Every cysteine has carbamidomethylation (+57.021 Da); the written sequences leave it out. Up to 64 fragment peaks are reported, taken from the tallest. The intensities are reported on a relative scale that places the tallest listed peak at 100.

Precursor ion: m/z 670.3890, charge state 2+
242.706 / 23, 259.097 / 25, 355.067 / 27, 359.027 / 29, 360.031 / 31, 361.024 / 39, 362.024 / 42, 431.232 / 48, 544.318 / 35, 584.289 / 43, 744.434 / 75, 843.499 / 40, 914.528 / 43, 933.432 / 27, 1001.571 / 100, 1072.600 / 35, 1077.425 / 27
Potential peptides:
1. LGPASAVK[+72.0211]LAANR (prob. 90%)
Modifications: lactylation on K8 | Formula: C58H102N18O18 | Calculated mass: 1338.7619 Da | Bond coverage: 7 of 12 | Protein: Lysine-specific demethylase 2B (KDM2B, Q8NHM5) | Residues: 589-601 | Organism: Homo sapiens | Order not shown by the fragments: L1-P3, A10-R13
Ions assigned:
242.706 / 23 ?, 259.097 / 25 ?, 355.067 / 27 ?, 359.027 / 29 ?, 360.031 / 31 ?, 361.024 / 39 ?, 362.024 / 42 ?, 431.232 / 48 y4+, 544.318 / 35 y5+, 584.289 / 43 ?, 744.434 / 75 y6+, 843.499 / 40 y7+, 914.528 / 43 y8+, 933.432 / 27 ?, 1001.571 / 100 y9+, 1072.600 / 35 y10+, 1077.425 / 27 ?

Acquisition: The biological material was derived from Homo sapiens. The study asks whether the sirtuins SIRT1 and SIRT3 remove lysine lactylation (Kla) and which proteins they target. Proteins from wild-type, SIRT1 knockout and SIRT3 knockout HepG2 cells were digested, and lactylated or acetylated peptides were enriched with pan-specific antibodies and quantified. Conditions of this sample: strain: HepG2; material: cells; health: hepatoblastoma; genotype: wild type; extract: lysine lactylation peptide enrichment (pan anti-Kla). Protein digestion was performed with trypsin. The mass spectrometer used was Q Exactive HF, with HCD as the fragmentation method.